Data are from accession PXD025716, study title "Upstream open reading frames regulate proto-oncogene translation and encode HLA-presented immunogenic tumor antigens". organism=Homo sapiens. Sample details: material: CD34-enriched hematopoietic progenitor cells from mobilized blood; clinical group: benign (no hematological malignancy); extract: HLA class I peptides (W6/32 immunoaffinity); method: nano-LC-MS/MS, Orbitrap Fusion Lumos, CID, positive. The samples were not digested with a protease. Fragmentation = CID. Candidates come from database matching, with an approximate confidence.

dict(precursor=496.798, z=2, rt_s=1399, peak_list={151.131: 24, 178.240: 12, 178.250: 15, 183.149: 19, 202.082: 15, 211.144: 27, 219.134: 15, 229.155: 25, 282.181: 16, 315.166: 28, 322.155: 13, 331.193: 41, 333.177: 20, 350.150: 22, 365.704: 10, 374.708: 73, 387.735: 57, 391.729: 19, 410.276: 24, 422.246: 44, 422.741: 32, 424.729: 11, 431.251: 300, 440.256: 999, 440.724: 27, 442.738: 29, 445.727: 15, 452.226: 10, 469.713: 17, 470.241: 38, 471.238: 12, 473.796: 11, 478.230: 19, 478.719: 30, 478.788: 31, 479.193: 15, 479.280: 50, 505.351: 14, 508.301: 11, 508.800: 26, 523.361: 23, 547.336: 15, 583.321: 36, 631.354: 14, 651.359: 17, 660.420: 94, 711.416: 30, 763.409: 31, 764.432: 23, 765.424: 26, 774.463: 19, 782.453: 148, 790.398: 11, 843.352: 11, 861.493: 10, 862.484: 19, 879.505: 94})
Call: IPAKLHNSL
Reliability: confident, 99%
Modified residues: none
Bonds covered: 8 of 8
Organism: Homo sapiens
Annotated peaks:
a2+	183.149
int. NS	202.082
b2+	211.144
y2+	219.134
b3+	282.181
y3-H2O+	315.166
y3+	333.177
b7++	387.735
y7++	391.729
b4+	410.276
b8-H2O++	422.246
b8-NH3++	422.741
b8++	431.251
y8++	440.256
y4-H2O+	452.226
y4+	470.241
b5-H2O+	505.351
b5+	523.361
int. PAKLH	547.336
y5+	583.321
b6+	660.420
y6+	711.416
y7-NH3+	765.424
b7+	774.463
y7+	782.453
b8+	861.493
y8-NH3+	862.484
y8+	879.505